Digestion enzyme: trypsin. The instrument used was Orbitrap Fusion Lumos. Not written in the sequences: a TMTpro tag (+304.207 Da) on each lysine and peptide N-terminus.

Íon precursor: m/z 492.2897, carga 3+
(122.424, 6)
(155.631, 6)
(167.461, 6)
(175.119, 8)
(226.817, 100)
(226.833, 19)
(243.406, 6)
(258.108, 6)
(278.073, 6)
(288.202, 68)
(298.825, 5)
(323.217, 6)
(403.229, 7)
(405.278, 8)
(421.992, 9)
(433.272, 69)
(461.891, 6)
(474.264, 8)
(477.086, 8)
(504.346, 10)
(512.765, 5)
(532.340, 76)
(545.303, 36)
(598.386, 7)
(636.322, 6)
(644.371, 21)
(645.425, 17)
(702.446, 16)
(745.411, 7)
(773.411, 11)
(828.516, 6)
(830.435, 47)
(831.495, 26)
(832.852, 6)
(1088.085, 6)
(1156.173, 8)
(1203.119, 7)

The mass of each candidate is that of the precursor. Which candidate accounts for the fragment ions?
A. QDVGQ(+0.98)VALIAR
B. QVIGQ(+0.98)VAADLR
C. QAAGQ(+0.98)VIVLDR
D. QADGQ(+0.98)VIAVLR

Answer: B
Matched fragment ions of the b and y series: 2 for A, 13 for B, 3 for C and 3 for D.

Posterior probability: 0.99
Peak assignments: 175.119 y1+, 258.108 internal AAD, 288.202 y2+, 403.229 y3+, 405.278 a1+, 433.272 b1+, 474.264 y4+, 504.346 a2+, 532.340 b2+, 545.303 y5+, 644.371 y6+, 645.425 b3+, 702.446 b4+, 773.411 y7+, 830.435 y8+, 831.495 b5+